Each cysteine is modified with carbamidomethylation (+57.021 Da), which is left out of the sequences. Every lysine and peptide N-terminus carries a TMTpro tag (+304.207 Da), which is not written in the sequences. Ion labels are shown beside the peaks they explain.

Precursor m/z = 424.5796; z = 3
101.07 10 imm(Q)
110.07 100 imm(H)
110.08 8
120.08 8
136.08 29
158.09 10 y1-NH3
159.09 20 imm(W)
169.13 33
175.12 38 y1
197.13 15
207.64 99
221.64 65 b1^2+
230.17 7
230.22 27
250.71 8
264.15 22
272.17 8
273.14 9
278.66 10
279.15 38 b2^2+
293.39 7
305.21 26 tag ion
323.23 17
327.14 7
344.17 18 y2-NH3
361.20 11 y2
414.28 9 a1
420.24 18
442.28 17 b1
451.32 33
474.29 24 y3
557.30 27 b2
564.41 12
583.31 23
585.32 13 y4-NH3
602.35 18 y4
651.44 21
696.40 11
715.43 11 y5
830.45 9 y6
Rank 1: HDLQIWR
Match confidence: 0.99
Alternatives: none found
Modified residues: only the fixed ones | Elemental formula: C52[13C]7H91N15[15N]2O14 | Error: +4.9 ppm | Matched intensity: 52% | Backbone bonds with an ion: 6 of 6 | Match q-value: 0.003 | Measured neutral mass: 1270.717 Da | Order not fixed by the main ion series: none

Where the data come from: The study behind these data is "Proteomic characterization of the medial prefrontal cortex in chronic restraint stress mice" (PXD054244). Species of origin: Mus musculus. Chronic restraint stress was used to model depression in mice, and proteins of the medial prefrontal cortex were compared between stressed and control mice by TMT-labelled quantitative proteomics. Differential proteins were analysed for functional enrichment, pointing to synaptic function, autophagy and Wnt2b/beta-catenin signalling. The sample: material: medial prefrontal cortex. The proteins were cleaved with trypsin. Instrument = Orbitrap Fusion Lumos.